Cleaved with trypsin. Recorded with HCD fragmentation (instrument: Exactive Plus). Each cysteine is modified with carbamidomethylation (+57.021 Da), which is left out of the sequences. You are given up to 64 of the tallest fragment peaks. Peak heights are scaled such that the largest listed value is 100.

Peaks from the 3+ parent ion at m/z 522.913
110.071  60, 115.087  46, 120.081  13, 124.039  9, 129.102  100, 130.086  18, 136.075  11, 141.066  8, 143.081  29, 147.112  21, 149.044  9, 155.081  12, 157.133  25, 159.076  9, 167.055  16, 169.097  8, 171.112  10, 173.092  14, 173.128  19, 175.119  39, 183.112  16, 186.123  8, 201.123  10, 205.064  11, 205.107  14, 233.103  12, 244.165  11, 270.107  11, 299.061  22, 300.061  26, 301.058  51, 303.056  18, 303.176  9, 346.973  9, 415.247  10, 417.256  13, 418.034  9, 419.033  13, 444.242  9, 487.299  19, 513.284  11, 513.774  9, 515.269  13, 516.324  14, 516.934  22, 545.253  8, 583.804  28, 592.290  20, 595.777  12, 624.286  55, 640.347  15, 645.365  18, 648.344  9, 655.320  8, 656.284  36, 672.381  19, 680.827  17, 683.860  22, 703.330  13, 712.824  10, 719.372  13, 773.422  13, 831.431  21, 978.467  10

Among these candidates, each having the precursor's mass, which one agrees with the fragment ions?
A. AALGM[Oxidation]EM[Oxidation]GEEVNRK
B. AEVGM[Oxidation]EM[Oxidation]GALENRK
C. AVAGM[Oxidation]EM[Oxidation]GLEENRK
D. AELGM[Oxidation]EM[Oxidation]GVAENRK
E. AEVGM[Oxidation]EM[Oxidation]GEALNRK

A
How many b and y ions match? 9 for A, 2 for B, 3 for C, 3 for D and 2 for E.

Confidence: confident, 99%
Fragment ions: 115.087: a2, 129.102: y1-H2O, 130.086: y1-NH3, 143.081: b2, 147.112: y1, 417.256: y3, 516.324: y4, 545.253: y9-H2O++, 624.286: y11-CH4SO++, 645.365: y5, 656.284: y11++, 680.827: y12-CH4SO++, 712.824: y12++, 831.431: y7, 978.467: y8